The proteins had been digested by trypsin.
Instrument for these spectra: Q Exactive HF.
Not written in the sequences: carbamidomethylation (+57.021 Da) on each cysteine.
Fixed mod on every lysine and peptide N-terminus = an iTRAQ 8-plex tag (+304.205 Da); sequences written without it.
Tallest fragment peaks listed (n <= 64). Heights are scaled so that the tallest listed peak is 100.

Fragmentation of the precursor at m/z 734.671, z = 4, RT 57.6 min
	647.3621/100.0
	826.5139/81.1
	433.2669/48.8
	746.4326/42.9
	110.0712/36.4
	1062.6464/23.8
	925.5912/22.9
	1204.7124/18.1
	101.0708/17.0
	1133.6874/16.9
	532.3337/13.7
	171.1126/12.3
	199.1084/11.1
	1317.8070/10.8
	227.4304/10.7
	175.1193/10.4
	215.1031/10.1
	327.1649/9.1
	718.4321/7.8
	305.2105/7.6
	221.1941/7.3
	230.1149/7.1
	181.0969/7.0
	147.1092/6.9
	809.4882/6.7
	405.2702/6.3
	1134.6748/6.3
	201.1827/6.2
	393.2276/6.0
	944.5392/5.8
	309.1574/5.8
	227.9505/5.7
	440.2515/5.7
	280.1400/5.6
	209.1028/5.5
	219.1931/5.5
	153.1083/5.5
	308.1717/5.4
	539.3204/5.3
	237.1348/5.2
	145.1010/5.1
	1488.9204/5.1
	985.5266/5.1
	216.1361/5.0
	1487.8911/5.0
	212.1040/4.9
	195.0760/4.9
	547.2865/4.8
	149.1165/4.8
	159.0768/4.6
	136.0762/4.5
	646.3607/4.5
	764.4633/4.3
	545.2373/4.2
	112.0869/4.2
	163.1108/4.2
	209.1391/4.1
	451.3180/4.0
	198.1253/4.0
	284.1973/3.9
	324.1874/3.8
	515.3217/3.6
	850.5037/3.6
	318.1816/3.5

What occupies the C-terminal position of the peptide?
R, arginine.

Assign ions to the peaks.
175.12 y1 +R, 515.32 y4 +QVL, 826.51 y7 +PTL, 925.59 y8 +V, 1062.65 y9 +H, 1133.69 y10 +A, 1204.71 y11 +A, 1317.81 y12 +L, 1487.89 y14 +GI, 433.27 b1 +Q, 532.33 b2 +V, 647.36 b3 +D, 746.43 b4 +V, 944.54 b6 +PT, 809.49 y7-NH3, 405.27 a1, 159.08 int(TG), 171.11 int(GI), 181.10 int(PT-H2O), 199.11 int(PT), 209.10 int(AH), 209.14 int(HV-CO), 212.10 int(TQ-H2O), 215.10 int(VD), 230.11 int(TQ), 237.13 int(HV), 280.14 int(AAH), 284.20 int(GIL), 308.17 int(AHV), 309.16 int(PTQ-H2O), 318.18 int(FGI), 327.16 int(PTQ), 440.25 int(PTLQ), 539.32 int(PTLQV), 101.07 Q immonium, 110.07 H immonium, 112.09 R-NH3 immonium, 305.21 intact tag

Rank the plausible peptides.
QVDVPTQTGAFGILAAHVPTLQVLR - 99%

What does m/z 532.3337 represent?
For m/z 532.3337, the assignment is b2: the first 2 residues (QV), charge 1+.

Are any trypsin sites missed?
Missed sites: 0.